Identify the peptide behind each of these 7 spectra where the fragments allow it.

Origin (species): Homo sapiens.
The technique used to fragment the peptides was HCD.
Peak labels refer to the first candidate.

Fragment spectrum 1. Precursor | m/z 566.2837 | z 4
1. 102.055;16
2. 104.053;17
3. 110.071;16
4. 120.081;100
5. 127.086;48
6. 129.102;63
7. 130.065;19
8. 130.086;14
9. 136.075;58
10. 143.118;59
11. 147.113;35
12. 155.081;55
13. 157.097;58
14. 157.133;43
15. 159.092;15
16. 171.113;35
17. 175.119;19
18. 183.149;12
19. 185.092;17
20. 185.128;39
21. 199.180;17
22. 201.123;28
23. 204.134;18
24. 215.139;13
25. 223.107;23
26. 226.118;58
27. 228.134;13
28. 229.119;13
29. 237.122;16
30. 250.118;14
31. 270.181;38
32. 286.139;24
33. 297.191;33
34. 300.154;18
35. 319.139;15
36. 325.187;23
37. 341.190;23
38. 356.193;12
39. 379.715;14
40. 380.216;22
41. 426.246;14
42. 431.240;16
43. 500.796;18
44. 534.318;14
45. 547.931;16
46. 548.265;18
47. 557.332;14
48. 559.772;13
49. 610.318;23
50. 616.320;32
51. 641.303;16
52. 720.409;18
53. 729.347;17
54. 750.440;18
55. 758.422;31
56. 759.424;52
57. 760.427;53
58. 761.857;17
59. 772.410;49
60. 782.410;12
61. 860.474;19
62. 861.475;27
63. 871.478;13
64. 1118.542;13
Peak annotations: y1 +K = 147.11, y2 +G = 204.13, y3 +H = 341.19, y5 +FQ = 616.32, y7 +GV = 772.41, y8 +V = 871.48, y10 +SC[Carbamidomethyl] = 1118.54, y10(2+) = 559.77, y11(2+) +Y = 641.30, y1-H2O = 129.10, y1-NH3 = 130.09, y14-H2O(2+) = 761.86, int. GID = 286.14, immonium H = 110.07, immonium F = 120.08, immonium Y = 136.08
Putative IDs:
1. [Acetyl]-PAIGIDLGTTYSC[Carbamidomethyl]VGVFQHGK (90%)
Bonds covered: 8 of 20; Neutral mass: 2261.106 Da

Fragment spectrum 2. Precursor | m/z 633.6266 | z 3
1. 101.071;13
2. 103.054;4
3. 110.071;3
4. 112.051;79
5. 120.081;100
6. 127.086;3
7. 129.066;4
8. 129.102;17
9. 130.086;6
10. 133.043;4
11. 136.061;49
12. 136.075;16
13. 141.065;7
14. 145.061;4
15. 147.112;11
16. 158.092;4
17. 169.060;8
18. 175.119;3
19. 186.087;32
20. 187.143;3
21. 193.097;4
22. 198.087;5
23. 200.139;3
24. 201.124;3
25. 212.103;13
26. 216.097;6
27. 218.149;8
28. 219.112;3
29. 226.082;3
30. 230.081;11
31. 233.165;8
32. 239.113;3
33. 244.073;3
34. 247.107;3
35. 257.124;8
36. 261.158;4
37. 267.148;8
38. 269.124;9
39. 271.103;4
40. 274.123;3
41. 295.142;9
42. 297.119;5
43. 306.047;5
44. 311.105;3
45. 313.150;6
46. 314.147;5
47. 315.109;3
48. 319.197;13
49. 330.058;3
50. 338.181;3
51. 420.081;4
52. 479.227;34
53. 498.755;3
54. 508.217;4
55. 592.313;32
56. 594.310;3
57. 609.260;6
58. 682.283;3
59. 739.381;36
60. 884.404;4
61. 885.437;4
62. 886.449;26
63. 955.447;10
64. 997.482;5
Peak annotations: y1 +K = 147.11, y2 +A = 218.15, y3 +T = 319.20, y4 +C[Carbamidomethyl] = 479.23, y5 +I = 592.31, y6 +F = 739.38, y7 +F = 886.45, b2 +AN = 186.09, b3 +A = 257.12, b4 +G = 314.15, y1-H2O = 129.10, y1-NH3 = 130.09, y2-H2O = 200.14, y2-NH3 = 201.12, y8-NH3 = 997.48, y8-H2O(2+) = 498.76, b2-NH3 = 169.06, b3-H2O = 239.11, b4-NH3 = 297.12, b6-NH3 = 508.22, b7-NH3 = 609.26, a2 = 158.09, int. AG = 129.07, int. GS = 145.06, int. NT-H2O = 198.09, int. PN = 212.10, int. NT = 216.10, int. FI-CO = 233.17, int. FI = 261.16, int. FF-CO = 267.15, int. GPN = 269.12, int. IC[Carbamidomethyl] = 274.12, int. FF = 295.14, int. PNT = 313.15, immonium Q = 101.07, immonium F = 120.08, immonium C(cam) = 133.04
Putative IDs:
1. ANAGPNTN[Deamidated]GSQFFIC[Carbamidomethyl]TAK (65%)
2. ANAGPN[Deamidated]TNGSQFFIC[Carbamidomethyl]TAK (30%)
Same sequence; the site is what is uncertain.
Neutral mass: 1897.858 Da

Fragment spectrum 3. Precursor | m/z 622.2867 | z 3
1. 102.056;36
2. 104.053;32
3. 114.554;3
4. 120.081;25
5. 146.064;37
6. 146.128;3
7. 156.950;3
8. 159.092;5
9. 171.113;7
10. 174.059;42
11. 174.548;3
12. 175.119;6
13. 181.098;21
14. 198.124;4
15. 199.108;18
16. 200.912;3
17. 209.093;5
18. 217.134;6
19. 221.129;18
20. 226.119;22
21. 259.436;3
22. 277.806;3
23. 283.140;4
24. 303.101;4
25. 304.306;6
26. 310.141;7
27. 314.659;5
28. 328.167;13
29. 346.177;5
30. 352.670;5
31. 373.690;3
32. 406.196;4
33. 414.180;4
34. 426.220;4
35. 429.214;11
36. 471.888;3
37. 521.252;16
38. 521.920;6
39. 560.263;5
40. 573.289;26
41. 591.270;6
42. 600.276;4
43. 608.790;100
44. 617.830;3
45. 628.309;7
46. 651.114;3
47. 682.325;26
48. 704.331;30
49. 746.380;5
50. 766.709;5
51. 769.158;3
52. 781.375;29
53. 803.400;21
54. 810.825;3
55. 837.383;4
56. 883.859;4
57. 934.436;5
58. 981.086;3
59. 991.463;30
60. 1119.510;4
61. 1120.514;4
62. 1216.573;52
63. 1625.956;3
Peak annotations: y1 +R = 175.12, y3 +NH = 426.22, y4 +F = 573.29, y5 +M = 704.33, y5(2+) = 352.67, y6 +V = 803.40, y7 +M = 934.44, y8 +G = 991.46, y9(2+) +Q = 560.26, y10 +P = 1216.57, y10(2+) = 608.79, y11(2+) +F = 682.33, y13(2+) +PT = 781.38, y13(3+) = 521.25, y10-NH3(2+) = 600.28, y14-NH3(2+) = 837.38, int. PT-CO = 171.11, int. PT-H2O = 181.10, int. PQ-CO = 198.12, int. PT = 199.11, int. PQ = 226.12, int. PQG = 283.14, int. PTF-H2O = 328.17, int. PTF = 346.18, int. PQGM = 414.18, int. PTFPQG = 628.31, immonium E = 102.06, immonium M = 104.05, immonium F = 120.08
Putative IDs:
1. [Carbamyl]-MEPTFPQGMVMFNHR (99%)
Bonds covered: 11 of 14; Neutral mass: 1863.838 Da

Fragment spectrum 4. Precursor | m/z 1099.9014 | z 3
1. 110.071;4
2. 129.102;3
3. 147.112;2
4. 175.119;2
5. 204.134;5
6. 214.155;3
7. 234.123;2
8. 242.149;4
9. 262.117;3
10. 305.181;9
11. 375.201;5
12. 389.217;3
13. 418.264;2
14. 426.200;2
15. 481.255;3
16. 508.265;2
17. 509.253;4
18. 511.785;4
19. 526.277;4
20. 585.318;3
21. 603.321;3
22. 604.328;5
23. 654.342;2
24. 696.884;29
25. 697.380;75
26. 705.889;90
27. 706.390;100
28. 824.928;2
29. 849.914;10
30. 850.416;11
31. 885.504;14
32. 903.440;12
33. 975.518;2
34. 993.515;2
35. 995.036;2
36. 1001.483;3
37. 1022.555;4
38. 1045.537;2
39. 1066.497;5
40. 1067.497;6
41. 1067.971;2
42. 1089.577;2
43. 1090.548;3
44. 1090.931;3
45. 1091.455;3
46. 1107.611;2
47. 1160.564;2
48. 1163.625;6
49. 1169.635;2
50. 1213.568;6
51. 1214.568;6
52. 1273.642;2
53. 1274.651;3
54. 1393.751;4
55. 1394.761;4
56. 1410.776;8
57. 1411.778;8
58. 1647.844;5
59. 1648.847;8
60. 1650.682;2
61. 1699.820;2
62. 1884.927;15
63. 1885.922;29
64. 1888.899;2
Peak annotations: y1 +K = 147.11, y2 +G = 204.13, y3 +T = 305.18, y4 +I = 418.26, y8 = 885.50, y9 +H = 1022.56, y9(2+) = 511.79, y10 +F = 1169.64, y10(2+) = 585.32, y12 +QL = 1410.78, y12(2+) = 705.89, y17(2+) = 995.04, y1-H2O = 129.10, y12-NH3 = 1393.75, y12-H2O(2+) = 696.88, y12-NH3(2+) = 697.38, int. QL-CO = 214.16, int. QL = 242.15, int. QLF = 389.22, int. QLFH = 526.28, immonium H = 110.07, y12(2+) iso1 = 706.39, y12-NH3 iso1 = 1394.76, y12 iso1 = 1411.78
Putative IDs:
1. [Acetyl]-DLEPTVIDEVRTGTYRQLFHPEQLITGK (90%)
Bonds covered: 9 of 27; Neutral mass: 3296.682 Da

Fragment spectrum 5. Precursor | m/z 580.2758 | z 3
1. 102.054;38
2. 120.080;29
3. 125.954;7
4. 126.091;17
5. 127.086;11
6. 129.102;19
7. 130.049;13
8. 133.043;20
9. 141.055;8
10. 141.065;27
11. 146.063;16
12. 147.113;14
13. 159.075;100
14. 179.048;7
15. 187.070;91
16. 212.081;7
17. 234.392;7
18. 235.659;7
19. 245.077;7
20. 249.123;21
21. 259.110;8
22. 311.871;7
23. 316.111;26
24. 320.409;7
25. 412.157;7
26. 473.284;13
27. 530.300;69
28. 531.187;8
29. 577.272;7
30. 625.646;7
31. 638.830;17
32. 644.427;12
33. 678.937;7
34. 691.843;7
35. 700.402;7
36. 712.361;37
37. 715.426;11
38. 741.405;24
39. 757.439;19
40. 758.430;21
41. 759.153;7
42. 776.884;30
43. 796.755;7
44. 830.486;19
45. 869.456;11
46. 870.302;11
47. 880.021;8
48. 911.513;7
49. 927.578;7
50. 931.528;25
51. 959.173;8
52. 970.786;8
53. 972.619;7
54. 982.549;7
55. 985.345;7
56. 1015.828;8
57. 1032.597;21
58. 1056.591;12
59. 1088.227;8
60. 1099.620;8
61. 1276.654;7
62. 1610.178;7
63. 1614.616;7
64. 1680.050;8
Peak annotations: y1 +K = 147.11, y5 = 644.43, y7 +AD = 830.49, y8 +T = 931.53, y9 +T = 1032.60, y11 +DE = 1276.65, y11(2+) = 638.83, y12(2+) +F = 712.36, y13(2+) +E = 776.88, b2 +GE = 187.07, b3 +E = 316.11, y1-H2O = 129.10, a2 = 159.08, int. DE = 245.08, immonium E = 102.05, immonium F = 120.08
Putative IDs:
1. GEEFDETTADNRKVK (99%)
Bonds covered: 8 of 14; Neutral mass: 1737.806 Da

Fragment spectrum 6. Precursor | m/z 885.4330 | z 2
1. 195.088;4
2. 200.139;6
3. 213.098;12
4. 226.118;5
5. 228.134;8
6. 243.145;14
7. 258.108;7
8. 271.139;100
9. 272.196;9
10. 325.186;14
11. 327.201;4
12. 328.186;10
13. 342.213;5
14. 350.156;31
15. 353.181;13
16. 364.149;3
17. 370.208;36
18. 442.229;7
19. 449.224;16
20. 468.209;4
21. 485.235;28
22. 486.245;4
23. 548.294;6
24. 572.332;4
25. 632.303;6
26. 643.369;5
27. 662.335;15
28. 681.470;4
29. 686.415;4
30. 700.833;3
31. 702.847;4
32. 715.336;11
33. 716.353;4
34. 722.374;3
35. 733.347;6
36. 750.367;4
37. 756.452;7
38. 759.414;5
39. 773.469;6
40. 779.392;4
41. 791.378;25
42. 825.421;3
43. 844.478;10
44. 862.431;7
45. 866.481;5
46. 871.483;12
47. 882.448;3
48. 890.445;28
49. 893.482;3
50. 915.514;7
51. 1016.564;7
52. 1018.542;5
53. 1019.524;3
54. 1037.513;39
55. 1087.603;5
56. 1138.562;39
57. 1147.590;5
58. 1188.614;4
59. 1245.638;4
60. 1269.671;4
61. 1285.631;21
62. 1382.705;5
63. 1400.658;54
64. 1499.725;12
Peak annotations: y2 +GH = 213.10, y3 +H = 350.16, y4 +V = 449.22, y5 +V = 548.29, y6 +N = 662.34, y7 +E = 791.38, y8 +V = 890.45, y9 +F = 1037.51, y10 +T = 1138.56, y11 +F = 1285.63, y12 +D = 1400.66, y12(2+) = 700.83, y13 +V = 1499.73, y13(2+) = 750.37, b2 +[Carbamyl]-NL = 271.14, b3 +V = 370.21, b4 +D = 485.24, b5 +F = 632.30, b6 +T = 733.35, b13(2+) = 779.39, y2-H2O = 195.09, b3-NH3 = 353.18, b4-NH3 = 468.21, b6-H2O = 715.34, a2 = 243.15, a3 = 342.21, int. LVD = 328.19, int. DFT = 364.15, int. VENV = 442.23
Putative IDs:
1. [Carbamyl]-NLVDFTFVENVVHGH (99%)
Bonds covered: 12 of 14; Neutral mass: 1768.851 Da

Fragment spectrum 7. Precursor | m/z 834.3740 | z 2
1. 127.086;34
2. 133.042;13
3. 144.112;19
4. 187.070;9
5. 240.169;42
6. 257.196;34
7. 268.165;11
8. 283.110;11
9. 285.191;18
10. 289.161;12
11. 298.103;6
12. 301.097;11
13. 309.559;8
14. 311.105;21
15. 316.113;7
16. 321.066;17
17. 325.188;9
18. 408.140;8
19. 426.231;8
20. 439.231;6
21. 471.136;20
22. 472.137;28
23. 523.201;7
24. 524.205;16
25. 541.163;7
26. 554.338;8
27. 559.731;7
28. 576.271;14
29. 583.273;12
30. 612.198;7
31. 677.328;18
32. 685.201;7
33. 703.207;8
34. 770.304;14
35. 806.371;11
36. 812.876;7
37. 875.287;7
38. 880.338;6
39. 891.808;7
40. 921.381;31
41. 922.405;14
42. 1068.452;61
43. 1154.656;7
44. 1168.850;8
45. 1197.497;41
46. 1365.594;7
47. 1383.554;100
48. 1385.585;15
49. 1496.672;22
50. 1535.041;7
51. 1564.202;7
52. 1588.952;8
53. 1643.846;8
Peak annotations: y2 +NR = 289.16, y5 +TAD = 576.27, y6 +T = 677.33, y7 +E = 806.37, y8 +D = 921.38, y9 +F = 1068.45, y10 +E = 1197.50, y12 +GE = 1383.55, y13 +L = 1496.67, b2 +[Carbamyl]-KL = 285.19, b2-NH3 = 268.17, b3-NH3 = 325.19, b5-NH3 = 583.27, a1 = 144.11, a2 = 257.20, int. GE = 187.07, int. GEE-H2O = 298.10, int. GEE = 316.11
Putative IDs:
1. [Carbamyl]-KLGEEFDETTADNR (99%)
Bonds covered: 9 of 13; Neutral mass: 1666.733 Da